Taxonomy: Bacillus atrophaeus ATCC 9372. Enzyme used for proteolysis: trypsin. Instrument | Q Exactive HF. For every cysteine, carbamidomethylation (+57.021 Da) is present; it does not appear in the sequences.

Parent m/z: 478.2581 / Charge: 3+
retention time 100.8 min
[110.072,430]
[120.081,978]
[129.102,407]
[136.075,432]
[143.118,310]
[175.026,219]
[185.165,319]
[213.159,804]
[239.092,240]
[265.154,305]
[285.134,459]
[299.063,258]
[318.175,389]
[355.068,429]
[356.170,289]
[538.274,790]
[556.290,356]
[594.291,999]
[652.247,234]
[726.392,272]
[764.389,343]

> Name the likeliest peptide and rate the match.
HFAISIGIFENGK - near certain

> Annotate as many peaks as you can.
110.072 -> immonium H | 120.081 -> immonium F | 129.102 -> y1-H2O | 285.134 -> b2 | 318.175 -> y3 | 356.170 -> b3 | 538.274 -> b5-H2O | 556.290 -> b5 | 594.291 -> y5 | 726.392 -> b7 | 764.389 -> y7